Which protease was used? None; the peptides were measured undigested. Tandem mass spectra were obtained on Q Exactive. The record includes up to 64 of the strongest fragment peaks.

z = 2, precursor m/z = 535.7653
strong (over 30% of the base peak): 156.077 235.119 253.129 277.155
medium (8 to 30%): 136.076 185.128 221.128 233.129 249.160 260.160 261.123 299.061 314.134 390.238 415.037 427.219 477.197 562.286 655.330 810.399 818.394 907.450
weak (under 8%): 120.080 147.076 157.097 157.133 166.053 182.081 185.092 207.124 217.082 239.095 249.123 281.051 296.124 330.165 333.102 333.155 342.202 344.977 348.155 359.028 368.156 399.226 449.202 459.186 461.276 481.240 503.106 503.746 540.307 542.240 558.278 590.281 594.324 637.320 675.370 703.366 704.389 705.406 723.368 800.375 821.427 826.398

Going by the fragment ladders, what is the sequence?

The precursor at m/z 535.7653 with charge 2+ has a neutral mass of 1069.516 Da.

y series from the C-terminal end, starting value H2O + H+ (19.018):
y1 156.077: +137.059 = H
y2 253.129: +97.052 = P
y3 368.156: +115.027 = D
y4 481.240: +113.084 = L/I
y5 594.324: +113.084 = L/I
y6 723.368: +129.044 = E
y7 810.399: +87.031 = S
y8 907.450: +97.051 = P
From the end of the y ladder to the whole peptide (MH+): 163.07 = Y

The b ladder begins at 1.007 (a proton) and is read from the N-terminus:
b2 261.123: +260.116 = possibly L/I + M(+15.99), or P + Y
b3 348.155: +87.032 = S
b4 477.197: +129.042 = E
b5 590.281: +113.084 = L/I
b6 703.366: +113.085 = L/I
b7 818.394: +115.028 = D
Beyond the last b ion, up to the whole peptide (MH+, less water): 234.12 = possibly A + Y, or F + S, or H + P

The peptide assignment is YPSEILDPH, for which the calculated mass is 1069.508 Da. The steps do not tell L from I, so the letters chosen there are not shown by the ladders.

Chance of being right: 0.99
Ions assigned: y2+ (253.129); y2-H2O+ (235.119); y1+ (156.077); internal PSEILD (655.330); immonium Y (136.076); b7+ (818.394); y7+ (810.399); y8+ (907.450); internal PSE (314.134); internal PSEI (427.219); a2+ (233.129); b4+ (477.197); b2+ (261.123); a5+ (562.286); b5+ (590.281); internal PSE-H2O (296.124); y4+ (481.240); y6+ (723.368); y5+ (594.324); internal PS (185.092); y3+ (368.156); b4-H2O+ (459.186); internal SE (217.082); b3+ (348.155); internal PS-CO (157.097); internal ILD (342.202); internal SEI (330.165); b7-H2O+ (800.375); a6+ (675.370); a4+ (449.202); b6+ (703.366)